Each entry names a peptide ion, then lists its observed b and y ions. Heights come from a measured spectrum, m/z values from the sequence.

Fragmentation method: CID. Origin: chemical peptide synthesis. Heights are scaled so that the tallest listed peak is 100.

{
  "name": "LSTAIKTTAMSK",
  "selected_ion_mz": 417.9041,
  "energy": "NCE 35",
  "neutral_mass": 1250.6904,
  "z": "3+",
  "mass_to_charge": [147.113, 183.096, 201.123, 234.145, 269.139, 302.171, 307.697, 319.663, 358.221, 365.185, 373.208, 383.710, 408.745, 436.222, 440.252, 444.263, 475.771, 486.292, 509.784, 526.294, 537.270, 553.300, 569.810, 614.387, 638.318, 766.413, 816.483, 887.520],
  "intensity": [1, 2, 18, 1, 1, 1, 1, 4, 1, 3, 3, 6, 18, 4, 8, 1, 17, 2, 1, 100, 3, 2, 91, 1, 4, 1, 1, 1],
  "annotation": ["y1", "y3(2+)", "b2", "y2", "y5(2+)", "b3", "b6(2+)", "y6(2+)", "b7(2+)", "y3", "b4", "y7(2+)", "b8(2+)", "y4", "y8(2+)", "b9(2+)", "y9(2+)", "b5", "b10(2+)", "y10(2+)", "y5", "b11(2+)", "y11(2+)", "b6", "y6", "y7", "b8", "b9"]
}

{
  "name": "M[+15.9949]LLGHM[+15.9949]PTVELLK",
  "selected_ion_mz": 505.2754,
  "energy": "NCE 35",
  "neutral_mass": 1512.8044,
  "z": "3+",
  "mass_to_charge": [147.113, 187.144, 260.197, 261.127, 284.649, 301.200, 358.167, 373.281, 374.211, 400.250, 406.693, 431.232, 457.217, 473.768, 502.324, 542.297, 568.291, 570.808, 571.273, 601.392, 627.350, 627.815, 683.892, 684.357, 702.440, 715.327, 799.492, 812.379, 913.427, 946.528, 1012.495, 1141.538, 1254.622],
  "intensity": [1, 1, 1, 12, 2, 1, 12, 2, 14, 6, 1, 1, 3, 8, 1, 6, 4, 55, 55, 5, 100, 100, 12, 12, 1, 2, 19, 1, 1, 2, 1, 1, 1],
  "annotation": ["y1", "y3(2+)", "y2", "b2", "b5(2+)", "y5(2+)", "b6(2+)", "y3", "b3", "y7(2+)", "b7(2+)", "b4", "b8(2+)", "y8(2+)", "y4", "y9(2+)", "b5", "y10(2+)", "b10(2+)", "y5", "y11(2+)", "b11(2+)", "y12(2+)", "b12(2+)", "y6", "b6", "y7", "b7", "b8", "y8", "b9", "b10", "b11"]
}

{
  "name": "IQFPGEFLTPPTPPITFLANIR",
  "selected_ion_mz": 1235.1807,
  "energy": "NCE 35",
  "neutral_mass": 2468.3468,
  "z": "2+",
  "mass_to_charge": [389.218, 402.246, 473.283, 486.271, 543.293, 586.367, 621.864, 670.390, 672.335, 718.917, 733.436, 769.440, 819.404, 825.983, 834.483, 899.517, 932.488, 947.567, 992.549, 1033.535, 1041.075, 1044.620, 1114.609, 1130.588, 1141.673, 1178.639, 1227.641, 1242.720, 1328.688, 1339.773, 1425.741, 1436.826, 1522.794, 1537.874, 1635.878, 1650.958, 1736.926, 1798.026, 1883.994, 1927.069, 1984.090, 1997.078],
  "intensity": [1, 1, 1, 1, 1, 1, 1, 1, 1, 2, 1, 1, 3, 1, 2, 1, 5, 1, 1, 25, 8, 1, 17, 1, 13, 1, 1, 1, 5, 3, 1, 100, 1, 13, 1, 3, 1, 1, 1, 1, 1, 1],
  "annotation": ["b3", "y3", "y4", "b4", "b5", "y5", "y11(2+)", "y12(2+)", "b6", "y13(2+)", "y6", "y14(2+)", "b7", "y15(2+)", "y7", "y16(2+)", "b8", "y8", "y18(2+)", "b9", "y19(2+)", "y9", "y20(2+)", "b10", "y10", "y21(2+)", "b11", "y11", "b12", "y12", "b13", "y13", "b14", "y14", "b15", "y15", "b16", "y16", "b17", "y17", "y18", "b18"]
}

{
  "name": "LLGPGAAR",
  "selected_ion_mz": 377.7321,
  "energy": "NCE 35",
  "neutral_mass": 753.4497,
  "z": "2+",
  "mass_to_charge": [175.119, 227.175, 236.137, 246.156, 264.648, 284.197, 317.193, 321.190, 374.215, 438.271, 471.267, 509.308, 528.289, 580.345, 641.373],
  "intensity": [1, 36, 3, 1, 11, 8, 1, 2, 1, 1, 11, 2, 100, 1, 3],
  "annotation": ["y1", "b2", "y5(2+)", "y2", "y6(2+)", "b3", "y3", "y7(2+)", "y4", "b5", "y5", "b6", "y6", "b7", "y7"]
}

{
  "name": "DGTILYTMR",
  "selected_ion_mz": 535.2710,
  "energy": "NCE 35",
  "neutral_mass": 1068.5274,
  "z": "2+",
  "mass_to_charge": [173.056, 175.119, 274.103, 306.159, 342.181, 387.187, 398.723, 407.207, 449.247, 477.758, 500.271, 570.270, 663.335, 683.354, 764.383, 796.439, 895.423, 897.486, 954.508],
  "intensity": [1, 2, 19, 7, 2, 22, 1, 25, 7, 2, 41, 78, 14, 100, 6, 37, 3, 1, 1],
  "annotation": ["b2", "y1", "b3", "y2", "y5(2+)", "b4", "y6(2+)", "y3", "y7(2+)", "y8(2+)", "b5", "y4", "b6", "y5", "b7", "y6", "b8", "y7", "y8"]
}

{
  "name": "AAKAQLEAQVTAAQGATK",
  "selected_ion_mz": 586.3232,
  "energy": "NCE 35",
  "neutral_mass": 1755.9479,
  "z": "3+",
  "mass_to_charge": [248.160, 271.176, 288.161, 292.182, 319.198, 323.680, 342.214, 356.703, 374.203, 376.219, 392.222, 423.738, 456.251, 470.272, 487.767, 504.278, 505.785, 523.285, 556.309, 575.315, 583.356, 591.828, 627.346, 644.349, 646.352, 691.375, 708.378, 712.399, 719.886, 743.897, 747.400, 755.405, 783.436, 805.928, 807.944, 843.463, 846.468, 911.495, 974.527, 1010.563, 1045.564, 1111.611, 1174.606, 1182.648, 1253.685],
  "intensity": [7, 5, 2, 1, 3, 1, 4, 3, 15, 20, 5, 10, 31, 11, 8, 20, 89, 20, 41, 88, 1, 1, 25, 12, 50, 34, 3, 21, 6, 6, 100, 35, 12, 14, 3, 3, 21, 16, 3, 11, 1, 2, 1, 1, 1],
  "annotation": ["y2", "b3", "y6(2+)", "b6(2+)", "y3", "y7(2+)", "b4", "b7(2+)", "y8(2+)", "y4", "b8(2+)", "y9(2+)", "b9(2+)", "b5", "y10(2+)", "y5", "b10(2+)", "y11(2+)", "b11(2+)", "y6", "b6", "b12(2+)", "b13(2+)", "y13(2+)", "y7", "b14(2+)", "y14(2+)", "b7", "b15(2+)", "y15(2+)", "y8", "b16(2+)", "b8", "b17(2+)", "y16(2+)", "y17(2+)", "y9", "b9", "y10", "b10", "y11", "b11", "y12", "b12", "b13"]
}

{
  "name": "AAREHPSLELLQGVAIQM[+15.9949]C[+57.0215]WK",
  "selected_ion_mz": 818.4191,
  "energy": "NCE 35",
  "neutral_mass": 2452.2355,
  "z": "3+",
  "mass_to_charge": [247.115, 283.146, 299.183, 320.633, 333.192, 375.188, 428.225, 431.730, 441.204, 476.723, 493.223, 496.251, 526.257, 552.793, 554.768, 565.284, 609.336, 618.797, 640.258, 662.337, 673.365, 675.339, 701.875, 731.881, 749.369, 751.410, 768.317, 786.928, 796.402, 843.470, 862.453, 881.401, 896.460, 907.500, 952.438, 991.496, 1013.516, 1051.506, 1078.037, 1104.580, 1108.528, 1191.606, 1217.664, 1236.586, 1345.722, 1349.670, 1402.744, 1462.755, 1501.812, 1591.797, 1685.933],
  "intensity": [1, 1, 1, 1, 1, 1, 3, 2, 2, 3, 9, 15, 3, 32, 4, 9, 32, 4, 23, 4, 57, 4, 21, 6, 2, 96, 38, 100, 5, 54, 2, 38, 1, 32, 48, 3, 1, 14, 1, 5, 29, 1, 7, 13, 3, 3, 1, 1, 1, 1, 1],
  "annotation": ["y3(2+)", "b5(2+)", "b3", "y4(2+)", "y2", "b7(2+)", "b4", "b8(2+)", "y6(2+)", "y7(2+)", "y3", "b9(2+)", "y8(2+)", "b10(2+)", "y9(2+)", "b5", "b11(2+)", "y10(2+)", "y4", "b6", "b12(2+)", "y11(2+)", "b13(2+)", "y12(2+)", "b7", "b14(2+)", "y5", "b15(2+)", "y13(2+)", "b16(2+)", "b8", "y6", "y15(2+)", "b17(2+)", "y7", "b9", "y17(2+)", "y8", "y18(2+)", "b10", "y9", "y20(2+)", "b11", "y10", "b12", "y11", "b13", "y12", "b14", "y13", "b16"]
}

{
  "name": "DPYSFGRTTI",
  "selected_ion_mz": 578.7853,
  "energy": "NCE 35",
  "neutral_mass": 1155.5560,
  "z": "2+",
  "mass_to_charge": [213.087, 233.150, 274.164, 334.197, 347.698, 376.150, 391.214, 412.190, 463.182, 472.745, 490.298, 513.238, 521.272, 547.320, 610.251, 667.272, 694.388, 781.420, 823.373, 924.421, 944.484, 1025.469, 1041.536],
  "intensity": [8, 14, 1, 3, 8, 41, 1, 2, 45, 41, 15, 31, 20, 85, 11, 5, 90, 100, 10, 17, 19, 12, 1],
  "annotation": ["b2", "y2", "y5(2+)", "y3", "y6(2+)", "b3", "y7(2+)", "b7(2+)", "b4", "y8(2+)", "y4", "b9(2+)", "y9(2+)", "y5", "b5", "b6", "y6", "y7", "b7", "b8", "y8", "b9", "y9"]
}

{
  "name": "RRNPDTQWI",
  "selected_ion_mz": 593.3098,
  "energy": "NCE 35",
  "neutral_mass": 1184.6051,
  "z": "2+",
  "mass_to_charge": [313.210, 318.181, 320.170, 370.694, 427.252, 434.723, 446.240, 515.259, 524.305, 527.763, 547.287, 639.332, 740.380, 759.367, 868.438, 873.410, 1029.511, 1054.518],
  "intensity": [16, 29, 100, 4, 13, 22, 8, 6, 8, 51, 24, 74, 5, 13, 2, 2, 1, 2],
  "annotation": ["b2", "y2", "b5(2+)", "b6(2+)", "b3", "b7(2+)", "y3", "y8(2+)", "b4", "b8(2+)", "y4", "b5", "b6", "y6", "b7", "y7", "y8", "b8"]
}